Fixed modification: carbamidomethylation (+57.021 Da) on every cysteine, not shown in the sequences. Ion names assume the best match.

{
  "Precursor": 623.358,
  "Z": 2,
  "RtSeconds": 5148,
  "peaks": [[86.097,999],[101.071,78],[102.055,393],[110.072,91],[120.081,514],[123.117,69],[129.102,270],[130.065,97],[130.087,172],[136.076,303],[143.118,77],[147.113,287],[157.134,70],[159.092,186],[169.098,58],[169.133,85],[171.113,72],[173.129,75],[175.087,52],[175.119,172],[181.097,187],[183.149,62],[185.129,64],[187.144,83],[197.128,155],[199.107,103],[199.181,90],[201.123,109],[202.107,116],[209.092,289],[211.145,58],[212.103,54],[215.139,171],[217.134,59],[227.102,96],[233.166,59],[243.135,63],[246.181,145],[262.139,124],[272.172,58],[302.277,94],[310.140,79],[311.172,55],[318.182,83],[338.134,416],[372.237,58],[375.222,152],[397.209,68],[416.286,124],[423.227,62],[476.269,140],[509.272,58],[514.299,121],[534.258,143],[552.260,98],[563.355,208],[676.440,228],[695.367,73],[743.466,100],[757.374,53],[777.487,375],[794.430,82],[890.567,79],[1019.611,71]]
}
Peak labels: 147.113 y1; 246.181 y2; 416.286 y4; 563.355 y5; 676.440 y6; 777.487 y7; 890.567 y8; 1019.611 y9; 227.102 b2; 129.102 y1-H2O; 130.087 y1-NH3; 209.092 b2-H2O; 338.134 b3-H2O; 102.055 a1; 199.107 a2; 143.118 int GL-CO; 171.113 int GL; 187.144 int LT-CO; 197.128 int LT-H2O; 215.139 int LT; 243.135 int EL; 318.182 int LFG; 86.097 imm(L/I); 120.081 imm(F)
Ranking:
#1 EPELTLFGLVK | 99%
Modified residues: none; Formula: C59H96N12O17; Intensity explained: 59%; Bonds covered: 8 of 10; Protein: Signal peptide peptidase (signal, D8LBW2); Neutral mass: 1244.701 Da

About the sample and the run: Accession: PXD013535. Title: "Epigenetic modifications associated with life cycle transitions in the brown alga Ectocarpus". organism=Ectocarpus siliculosus. Conditions of this sample: strain: Ec32; material: histones from isolated nuclei; extract: acid-extracted histones, SDS-PAGE gel band, protease digest. Proteins were digested with trypsin. These are HCD spectra acquired on Q Exactive HF-X.